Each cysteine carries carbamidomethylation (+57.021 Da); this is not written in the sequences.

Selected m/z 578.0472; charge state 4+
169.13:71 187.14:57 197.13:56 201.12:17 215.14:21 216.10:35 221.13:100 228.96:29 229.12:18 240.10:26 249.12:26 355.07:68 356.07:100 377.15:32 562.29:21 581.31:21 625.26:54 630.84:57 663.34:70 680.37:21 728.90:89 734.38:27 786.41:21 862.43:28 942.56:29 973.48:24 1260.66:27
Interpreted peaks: 221.13 -> a2, 728.90 -> y13^2+, 630.84 -> y11^2+, 625.26 -> b5, 377.15 -> int FDN, 1260.66 -> y11, 249.12 -> b2, 581.31 -> y10^2+, 680.37 -> y12^2+, 786.41 -> y14^2+
Proposed peptide: TFFDNIDPVVEGVEKQESKK
Est. probability: 90%
Modifications: none
Theoretical neutral mass: 2308.1587 Da
Precursor mass error: +0.4 ppm
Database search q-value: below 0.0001
Protein match: F-ATPase gamma subunit (CELE_Y69A2AR.18, Q95XJ0)
Position in protein: 75-94

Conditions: The biological source of the sample is Caenorhabditis elegans. The sample: material: whole animals, neuronal proteins labelled by TurboID; genotype: pan-neuronal pkc-1(A160E) gain of function; pan-neuronal TurboID; time: young adult; extract: streptavidin-enriched proteins, total peptides. The enzyme used for digestion was trypsin. How were the spectra acquired? On Q Exactive HF, using HCD.